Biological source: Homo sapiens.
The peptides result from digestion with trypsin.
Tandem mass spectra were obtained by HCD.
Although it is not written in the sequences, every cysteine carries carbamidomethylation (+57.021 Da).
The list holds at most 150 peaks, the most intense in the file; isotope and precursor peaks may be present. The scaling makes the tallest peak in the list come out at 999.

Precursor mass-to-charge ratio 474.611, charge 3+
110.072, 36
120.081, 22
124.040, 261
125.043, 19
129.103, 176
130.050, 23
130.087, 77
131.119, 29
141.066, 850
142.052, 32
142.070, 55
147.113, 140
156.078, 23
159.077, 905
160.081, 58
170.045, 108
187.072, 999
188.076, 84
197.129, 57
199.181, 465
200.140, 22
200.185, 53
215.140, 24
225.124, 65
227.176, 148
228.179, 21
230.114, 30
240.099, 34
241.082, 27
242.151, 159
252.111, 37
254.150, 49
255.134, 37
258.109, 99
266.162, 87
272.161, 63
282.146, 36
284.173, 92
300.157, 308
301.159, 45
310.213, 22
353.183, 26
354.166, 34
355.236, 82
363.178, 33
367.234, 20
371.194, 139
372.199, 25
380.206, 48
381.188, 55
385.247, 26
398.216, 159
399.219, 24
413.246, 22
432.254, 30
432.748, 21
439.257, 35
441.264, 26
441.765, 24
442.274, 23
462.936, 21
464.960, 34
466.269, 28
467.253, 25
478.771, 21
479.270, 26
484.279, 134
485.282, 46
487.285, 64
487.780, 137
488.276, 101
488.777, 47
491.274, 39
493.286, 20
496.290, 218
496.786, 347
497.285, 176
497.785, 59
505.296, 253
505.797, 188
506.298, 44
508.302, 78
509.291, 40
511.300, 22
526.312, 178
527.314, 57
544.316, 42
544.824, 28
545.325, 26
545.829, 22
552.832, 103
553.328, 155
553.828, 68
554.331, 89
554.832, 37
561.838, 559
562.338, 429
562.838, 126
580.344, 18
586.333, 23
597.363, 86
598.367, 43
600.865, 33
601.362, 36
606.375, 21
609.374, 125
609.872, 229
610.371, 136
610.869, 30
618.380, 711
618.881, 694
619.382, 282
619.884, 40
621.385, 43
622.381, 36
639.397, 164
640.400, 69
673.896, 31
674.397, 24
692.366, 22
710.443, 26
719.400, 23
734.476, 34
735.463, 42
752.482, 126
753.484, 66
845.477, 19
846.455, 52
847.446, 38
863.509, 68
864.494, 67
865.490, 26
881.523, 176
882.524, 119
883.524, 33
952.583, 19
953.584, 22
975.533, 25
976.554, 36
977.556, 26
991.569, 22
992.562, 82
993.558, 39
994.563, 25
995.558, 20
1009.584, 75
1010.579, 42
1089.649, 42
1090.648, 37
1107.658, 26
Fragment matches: 110.072 immonium H, 129.103 y1-H2O, 130.087 y1-NH3, 147.113 y1, 159.077 a2, 160.081 a2 M+1, 187.072 b2, 188.076 b2 M+1, 199.181 LI-CO internal, 200.185 LI-CO internal M+1, 227.176 LI internal, 228.179 LI internal M+1, 230.114 QE-CO internal, 240.099 QE-H2O internal, 242.151 IQ internal, 252.111 NH internal, 258.109 QE internal, 266.162 y2-H2O, 272.161 a3, 282.146 b3-H2O, 284.173 y2, 300.157 b3, 301.159 b3 M+1, 353.183 IQE-H2O internal, 355.236 LIQ internal, 371.194 IQE internal, 372.199 IQE internal M+1, 380.206 y3-H2O, 381.188 y3-NH3, 385.247 a4, 398.216 y3, 399.219 y3 M+1, 413.246 b4, 432.748 y7-NH3++, 441.264 y7++, 441.765 y7++ M+1, 484.279 ELIQ internal, 485.282 ELIQ internal M+1, 496.290 y8-H2O++, 496.786 y8-NH3++, 497.285 y8-NH3++ M+1, 497.785 y8-NH3++ M+2, 505.296 y8++, 505.797 y8++ M+1, 506.298 y8++ M+2, 508.302 y4-H2O, 509.291 y4-NH3, 526.312 y4, 527.314 y4 M+1, 552.832 y9-H2O++, 553.328 y9-NH3++, 553.828 y9-NH3++ M+1, 554.331 y9-NH3++ M+2, 554.832 y9-NH3++ M+3, 561.838 y9++, 562.338 y9++ M+1, 562.838 y9++ M+2, 609.374 y10-H2O++, 609.872 y10-NH3++, 610.371 y10-NH3++ M+1, 610.869 y10-NH3++ M+2, 618.380 y10++, 618.881 y10++ M+1, 619.382 y10++ M+2, 619.884 y10++ M+3, 639.397 y5, 640.400 y5 M+1, 673.896 y11-H2O++, 674.397 y11-H2O++ M+1, 752.482 y6, 753.484 y6 M+1, 863.509 y7-H2O, 864.494 y7-NH3, 865.490 y7-NH3 M+1, 881.523 y7, 882.524 y7 M+1, 883.524 y7 M+2, 991.569 y8-H2O, 992.562 y8-NH3, 993.558 y8-NH3 M+1, 994.563 y8-NH3 M+2, 995.558 y8-NH3 M+3, 1009.584 y8, 1010.579 y8 M+1
ID: GELIQELIKNHK
Probability: 99%
Other possibilities: n/a
Elemental formula: C63H108N18O19
Calculated monoisotopic mass: 1420.8038 Da
Matched intensity: 77%
Bonds covered: 10 of 11
Protein match: Phosphatidate phosphatase LPIN3 (LPIN3, Q9BQK8)
Protein positions: 791-802
Order not shown by the fragments: G1-E2